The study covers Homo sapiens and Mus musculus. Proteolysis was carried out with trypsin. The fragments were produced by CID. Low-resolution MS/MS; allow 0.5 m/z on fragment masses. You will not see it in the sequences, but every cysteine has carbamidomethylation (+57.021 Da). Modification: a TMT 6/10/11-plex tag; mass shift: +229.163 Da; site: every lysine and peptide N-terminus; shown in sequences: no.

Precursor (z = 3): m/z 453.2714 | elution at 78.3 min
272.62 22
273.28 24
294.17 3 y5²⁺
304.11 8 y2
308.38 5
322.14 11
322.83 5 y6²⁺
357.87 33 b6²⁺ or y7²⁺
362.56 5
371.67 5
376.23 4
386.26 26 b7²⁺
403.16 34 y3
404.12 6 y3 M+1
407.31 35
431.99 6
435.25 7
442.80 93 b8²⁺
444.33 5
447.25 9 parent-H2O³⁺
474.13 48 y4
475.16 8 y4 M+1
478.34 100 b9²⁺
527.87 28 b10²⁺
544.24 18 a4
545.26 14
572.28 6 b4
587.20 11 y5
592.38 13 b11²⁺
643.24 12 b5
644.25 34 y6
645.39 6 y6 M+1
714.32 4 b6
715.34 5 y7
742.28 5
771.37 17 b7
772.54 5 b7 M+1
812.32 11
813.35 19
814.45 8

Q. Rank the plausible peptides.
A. VATAAAGLAVER
Confidence: 0.99